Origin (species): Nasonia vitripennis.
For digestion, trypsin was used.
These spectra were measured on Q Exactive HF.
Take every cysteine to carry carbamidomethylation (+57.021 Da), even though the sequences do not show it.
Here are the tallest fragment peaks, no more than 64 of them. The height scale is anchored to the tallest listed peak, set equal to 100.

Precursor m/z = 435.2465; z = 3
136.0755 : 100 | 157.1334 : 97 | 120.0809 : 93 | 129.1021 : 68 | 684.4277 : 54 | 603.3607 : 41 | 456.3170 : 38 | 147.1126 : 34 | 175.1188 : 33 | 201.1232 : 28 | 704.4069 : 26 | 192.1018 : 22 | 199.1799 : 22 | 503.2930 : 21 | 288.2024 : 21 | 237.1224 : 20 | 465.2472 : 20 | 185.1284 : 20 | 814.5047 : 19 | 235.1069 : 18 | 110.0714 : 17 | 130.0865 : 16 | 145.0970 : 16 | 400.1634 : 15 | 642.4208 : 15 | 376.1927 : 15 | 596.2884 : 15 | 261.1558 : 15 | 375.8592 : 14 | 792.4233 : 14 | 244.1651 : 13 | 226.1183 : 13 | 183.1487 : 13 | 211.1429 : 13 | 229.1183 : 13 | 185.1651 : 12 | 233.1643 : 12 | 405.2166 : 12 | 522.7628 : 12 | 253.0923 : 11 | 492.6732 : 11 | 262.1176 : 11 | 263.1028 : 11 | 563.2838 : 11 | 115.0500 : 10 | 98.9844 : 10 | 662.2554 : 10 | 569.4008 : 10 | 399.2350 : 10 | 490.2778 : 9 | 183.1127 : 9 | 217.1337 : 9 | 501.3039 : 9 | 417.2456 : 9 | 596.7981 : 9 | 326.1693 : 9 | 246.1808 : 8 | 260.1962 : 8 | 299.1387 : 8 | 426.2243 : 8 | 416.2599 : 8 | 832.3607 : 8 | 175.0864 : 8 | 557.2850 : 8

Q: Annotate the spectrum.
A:
y1 +K	147.1126
y2 +L	260.1962
y7	814.5047
b2 +LD	229.1183
b3 +F	376.1927
y1-18	129.1021
y1-17	130.0865
a2	201.1232
imm F	120.0809

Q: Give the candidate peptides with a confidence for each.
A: LDFNPLTDKLK
ID confidence: high, 99%

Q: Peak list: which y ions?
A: y1, y2 and y7.

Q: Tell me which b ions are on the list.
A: b2 and b3.